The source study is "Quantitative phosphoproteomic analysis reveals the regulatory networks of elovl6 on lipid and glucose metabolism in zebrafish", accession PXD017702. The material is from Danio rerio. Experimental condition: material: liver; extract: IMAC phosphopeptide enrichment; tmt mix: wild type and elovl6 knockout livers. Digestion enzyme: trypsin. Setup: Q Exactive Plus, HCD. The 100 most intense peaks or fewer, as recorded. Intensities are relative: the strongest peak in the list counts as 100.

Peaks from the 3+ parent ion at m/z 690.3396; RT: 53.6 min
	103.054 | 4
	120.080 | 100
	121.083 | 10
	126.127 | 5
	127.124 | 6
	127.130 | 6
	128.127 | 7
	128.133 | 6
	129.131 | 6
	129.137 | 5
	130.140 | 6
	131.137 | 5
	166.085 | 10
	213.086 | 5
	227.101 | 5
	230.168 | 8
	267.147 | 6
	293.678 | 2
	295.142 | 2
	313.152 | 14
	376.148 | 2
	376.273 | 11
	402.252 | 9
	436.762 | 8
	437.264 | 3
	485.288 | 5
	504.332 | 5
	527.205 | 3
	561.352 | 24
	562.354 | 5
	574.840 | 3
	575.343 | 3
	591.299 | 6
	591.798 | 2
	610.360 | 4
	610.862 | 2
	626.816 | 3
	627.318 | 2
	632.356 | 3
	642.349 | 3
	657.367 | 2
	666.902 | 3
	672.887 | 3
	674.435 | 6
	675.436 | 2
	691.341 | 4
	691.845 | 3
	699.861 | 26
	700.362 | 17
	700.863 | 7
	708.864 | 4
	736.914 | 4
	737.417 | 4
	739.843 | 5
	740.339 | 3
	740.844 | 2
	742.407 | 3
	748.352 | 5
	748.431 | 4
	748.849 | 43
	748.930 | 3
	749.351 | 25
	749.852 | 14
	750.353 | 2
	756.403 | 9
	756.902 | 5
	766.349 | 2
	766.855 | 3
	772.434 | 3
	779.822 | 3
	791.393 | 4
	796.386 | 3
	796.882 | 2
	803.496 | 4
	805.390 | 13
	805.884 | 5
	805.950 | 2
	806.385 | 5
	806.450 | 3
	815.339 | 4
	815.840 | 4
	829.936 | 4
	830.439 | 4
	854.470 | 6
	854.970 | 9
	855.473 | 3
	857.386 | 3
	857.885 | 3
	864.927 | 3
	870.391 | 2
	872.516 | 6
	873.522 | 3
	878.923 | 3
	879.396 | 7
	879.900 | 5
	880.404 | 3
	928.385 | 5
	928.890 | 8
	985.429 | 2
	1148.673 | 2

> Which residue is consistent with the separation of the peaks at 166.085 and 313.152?
Observed difference: 147.067. Matching residue: phenylalanine (F). Residue mass: 147.068.

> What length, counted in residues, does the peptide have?
Length: 13 residues.

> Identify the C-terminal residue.
It is phenylalanine (F).

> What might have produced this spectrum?
[TMT6plex]-TK[TMT6plex]DS[Phospho]PNAEDIFFF 0.99

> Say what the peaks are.
120.080  immonium F
121.083  immonium F isotope
126.127  reporter
127.124  reporter
127.130  reporter
128.127  reporter
128.133  reporter
129.131  reporter
129.137  reporter
130.140  reporter
131.137  reporter
166.085  y1
230.168  intact tag
295.142  y2-H2O
313.152  y2
402.252  b3 2+
436.762  b4-H3PO4 2+
437.264  b4-H3PO4 2+ isotope
485.288  b5-H3PO4 2+
527.205  internal PNAED
591.299  b6 2+
591.798  b6 2+ isotope
626.816  b7 2+
627.318  b7 2+ isotope
642.349  b8-H3PO4 2+
699.861  b9-H3PO4 2+
700.362  b9-H3PO4 2+ isotope
700.863  b9-H3PO4 2+ 2nd isotope
739.843  b9-H2O 2+
740.339  b9-H2O 2+ isotope
740.844  b9-H2O 2+ 2nd isotope
748.849  b9 2+
749.351  b9 2+ isotope
749.852  b9 2+ 2nd isotope
750.353  b9 2+ 3rd isotope
756.403  b10-H3PO4 2+
756.902  b10-H3PO4 2+ isotope
796.386  b10-H2O 2+
796.882  b10-H2O 2+ isotope
803.496  b3
805.390  b10 2+
829.936  b11-H3PO4 2+
830.439  b11-H3PO4 2+ isotope
870.391  y7-H2O
872.516  b4-H3PO4
873.522  b4-H3PO4 isotope
878.923  b11 2+
985.429  y8-NH3